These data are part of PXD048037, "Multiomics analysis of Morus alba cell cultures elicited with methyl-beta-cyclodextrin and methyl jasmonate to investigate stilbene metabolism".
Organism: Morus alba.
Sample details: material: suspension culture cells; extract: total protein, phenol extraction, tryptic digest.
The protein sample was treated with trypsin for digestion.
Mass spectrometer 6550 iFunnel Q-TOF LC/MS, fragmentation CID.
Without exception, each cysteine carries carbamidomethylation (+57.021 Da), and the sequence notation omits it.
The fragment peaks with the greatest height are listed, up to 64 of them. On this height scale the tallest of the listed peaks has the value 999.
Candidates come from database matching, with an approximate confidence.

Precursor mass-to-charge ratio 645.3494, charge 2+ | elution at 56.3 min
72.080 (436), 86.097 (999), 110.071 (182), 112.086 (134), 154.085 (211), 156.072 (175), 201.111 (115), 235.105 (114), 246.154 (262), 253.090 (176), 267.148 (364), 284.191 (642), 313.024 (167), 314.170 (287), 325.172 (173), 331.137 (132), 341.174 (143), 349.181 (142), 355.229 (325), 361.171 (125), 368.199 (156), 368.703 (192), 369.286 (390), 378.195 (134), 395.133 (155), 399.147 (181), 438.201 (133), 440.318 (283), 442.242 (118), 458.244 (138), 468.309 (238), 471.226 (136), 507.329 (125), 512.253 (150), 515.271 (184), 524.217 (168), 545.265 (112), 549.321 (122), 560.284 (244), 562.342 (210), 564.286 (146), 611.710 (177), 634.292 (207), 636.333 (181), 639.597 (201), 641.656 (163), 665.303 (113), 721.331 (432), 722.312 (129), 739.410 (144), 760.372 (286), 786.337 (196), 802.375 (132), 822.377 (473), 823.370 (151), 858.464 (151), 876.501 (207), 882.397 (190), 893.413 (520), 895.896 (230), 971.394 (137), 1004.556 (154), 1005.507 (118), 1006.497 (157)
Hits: {"LGLLATGMTADAR": "99%"}
Calculated mass: 1288.6809 Da | Matched intensity: 31% | Backbone bonds with an ion: 6 of 12 | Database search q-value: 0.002 | Protein match: Proteasome subunit alpha type-6 (L484_008166, W9SHH6) | Location: 129-141 | Measured neutral mass: 1288.684 Da | Stretches of unproven order: L1-L3, G7-T9, A10-D11, A12-R13
Ions assigned:
86.097 immonium L/I
112.086 immonium R-NH3
246.154 y2
284.191 b3
361.171 y7²⁺
438.201 y9-H2O²⁺
636.333 prec-H2O²⁺
721.331 y7
739.410 b8-H2O
822.377 y8
858.464 b9
893.413 y9
1006.497 y10